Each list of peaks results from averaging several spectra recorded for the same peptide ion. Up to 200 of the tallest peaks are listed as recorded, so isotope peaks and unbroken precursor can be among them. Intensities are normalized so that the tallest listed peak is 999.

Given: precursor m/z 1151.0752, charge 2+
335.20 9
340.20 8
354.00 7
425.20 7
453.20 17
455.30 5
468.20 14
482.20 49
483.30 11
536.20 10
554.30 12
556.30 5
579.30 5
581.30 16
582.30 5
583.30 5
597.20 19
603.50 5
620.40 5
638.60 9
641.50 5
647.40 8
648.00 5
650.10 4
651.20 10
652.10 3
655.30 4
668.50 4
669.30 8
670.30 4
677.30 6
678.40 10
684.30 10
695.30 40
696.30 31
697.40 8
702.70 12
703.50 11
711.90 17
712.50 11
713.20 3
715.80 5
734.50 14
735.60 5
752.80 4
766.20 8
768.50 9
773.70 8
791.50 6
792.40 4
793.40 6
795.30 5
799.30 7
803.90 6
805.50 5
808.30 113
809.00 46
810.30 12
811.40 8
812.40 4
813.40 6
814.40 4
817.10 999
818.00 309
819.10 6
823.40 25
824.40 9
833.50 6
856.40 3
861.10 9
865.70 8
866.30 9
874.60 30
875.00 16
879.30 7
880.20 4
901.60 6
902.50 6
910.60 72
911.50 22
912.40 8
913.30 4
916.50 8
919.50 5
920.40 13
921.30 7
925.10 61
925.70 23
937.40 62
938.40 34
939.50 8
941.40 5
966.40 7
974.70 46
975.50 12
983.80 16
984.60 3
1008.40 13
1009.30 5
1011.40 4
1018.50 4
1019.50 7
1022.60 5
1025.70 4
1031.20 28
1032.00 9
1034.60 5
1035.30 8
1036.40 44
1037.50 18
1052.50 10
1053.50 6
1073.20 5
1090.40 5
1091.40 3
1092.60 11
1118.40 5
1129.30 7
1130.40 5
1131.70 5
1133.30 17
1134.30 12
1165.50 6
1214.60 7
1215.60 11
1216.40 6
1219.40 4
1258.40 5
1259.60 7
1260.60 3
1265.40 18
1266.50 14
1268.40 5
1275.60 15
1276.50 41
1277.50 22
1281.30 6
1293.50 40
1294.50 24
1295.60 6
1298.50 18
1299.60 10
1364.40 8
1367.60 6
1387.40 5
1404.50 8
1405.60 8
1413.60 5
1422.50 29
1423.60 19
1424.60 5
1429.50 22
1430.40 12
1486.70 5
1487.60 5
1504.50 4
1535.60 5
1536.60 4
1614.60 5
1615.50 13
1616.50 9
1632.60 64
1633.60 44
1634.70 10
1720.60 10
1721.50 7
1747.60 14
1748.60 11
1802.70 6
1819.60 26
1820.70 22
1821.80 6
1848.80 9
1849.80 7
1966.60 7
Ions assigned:
| m/z | ion |
|---|---|
| 482.20 | y4 |
| 695.30 | y6 +NV |
| 823.40 | y7 +K |
| 937.40 | y8 +N |
| 1036.40 | y9 +V |
| 1293.50 | y11 +QE |
| 1422.50 | y12 +E |
| 1632.60 | y14 +PL |
| 817.10 | y14²⁺ |
| 874.60 | y15²⁺ +D |
| 925.10 | y16²⁺ +T |
| 1031.20 | y18²⁺ +IV |
| 1819.60 | b16 |
| 910.60 | b16²⁺ |
| 1276.50 | y11-NH3 |
| 808.30 | y14-H2O²⁺ or y14-NH3²⁺ |
| 483.30 | y4 isotope |
| 824.40 | y7 isotope |
| 938.40 | y8 isotope |
| 1037.50 | y9 isotope |
| 1277.50 | y11-NH3 isotope |
| 1294.50 | y11 isotope |
| 1423.60 | y12 isotope |
| 1633.60 | y14 isotope |
| 1820.70 | b16 isotope |
Shortlist:
- Q(pyro)EIVTDPLEQEVNKNVFMGK: near certain, 99%
Modifications: cyclisation to pyroglutamate on Q1
Theoretical neutral mass: 2300.1358 Da
Protein: NADH-quinone oxidoreductase subunit B (nuoB, P0AFC7)
Species: Escherichia coli

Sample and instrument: The sample was sourced from Escherichia coli. Fragmentation was carried out by CID. The fragment scans are low resolution (about ±0.5 m/z).